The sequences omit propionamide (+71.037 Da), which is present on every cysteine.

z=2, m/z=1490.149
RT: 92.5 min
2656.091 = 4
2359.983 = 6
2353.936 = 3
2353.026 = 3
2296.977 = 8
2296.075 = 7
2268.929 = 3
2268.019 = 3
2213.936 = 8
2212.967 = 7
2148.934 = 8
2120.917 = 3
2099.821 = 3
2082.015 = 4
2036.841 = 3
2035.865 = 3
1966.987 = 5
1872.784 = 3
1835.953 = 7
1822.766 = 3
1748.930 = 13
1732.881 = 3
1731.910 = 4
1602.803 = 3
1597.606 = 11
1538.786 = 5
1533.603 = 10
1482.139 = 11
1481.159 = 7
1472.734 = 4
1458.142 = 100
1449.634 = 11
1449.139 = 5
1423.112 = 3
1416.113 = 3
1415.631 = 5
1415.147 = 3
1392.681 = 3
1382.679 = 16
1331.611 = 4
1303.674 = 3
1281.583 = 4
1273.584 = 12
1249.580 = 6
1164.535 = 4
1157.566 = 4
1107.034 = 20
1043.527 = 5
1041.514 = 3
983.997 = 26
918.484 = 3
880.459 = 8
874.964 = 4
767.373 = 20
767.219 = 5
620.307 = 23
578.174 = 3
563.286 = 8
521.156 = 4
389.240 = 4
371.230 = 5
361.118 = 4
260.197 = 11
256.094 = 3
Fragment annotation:
* 1458.142 = precursor-CH4SO++
* 983.997 = y16++
* 620.307 = y5
* 767.373 = y6
* 1107.034 = y18++
* 1382.679 = y11
* 1748.930 = y14
* 1273.584 = y21++
* 260.197 = y2
* 1597.606 = b13
* 1533.603 = b13-CH4SO
* 563.286 = y4
* 880.459 = y7
* 1835.953 = y15
* 2359.983 = b19
* 1043.527 = y8
* 1966.987 = y16
* 767.219 = b6
* 1538.786 = y12
* 371.230 = y3-H2O
* 874.964 = y14++
* 1164.535 = y19++
* 1157.566 = y9
* 2082.015 = y17
* 389.240 = y3
* 521.156 = b4
* 361.118 = int GCE
* 1731.910 = y14-NH3
* 2656.091 = b22-CH4SO
* 918.484 = y15++
* 1041.514 = y17++
* 2099.821 = b17
Assignment: (+42.01)-M(+15.99)EDSMDMDMSPLRPQNYLFGCELK
Probability: 80%
Other contenders: (+42.01)-MEDSM(+15.99)DMDMSPLRPQNYLFGCELK [15%]
Too few site-determining ions to place the modification firmly.
From protein: Nucleophosmin (NPM1, P06748); Location: 1-24; Species: Homo sapiens; Measured neutral mass: 2978.283 Da

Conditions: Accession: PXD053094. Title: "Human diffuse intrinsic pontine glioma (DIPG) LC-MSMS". The biological source of the sample is Homo sapiens. Conditions of this sample: material: anti-Flag immunoprecipitate from whole-cell lysate; extract: Flag affinity pull-down, SDS-PAGE gel bands. Digest: trypsin. The instrument in this experiment was Q Exactive HF; ions were fragmented by HCD.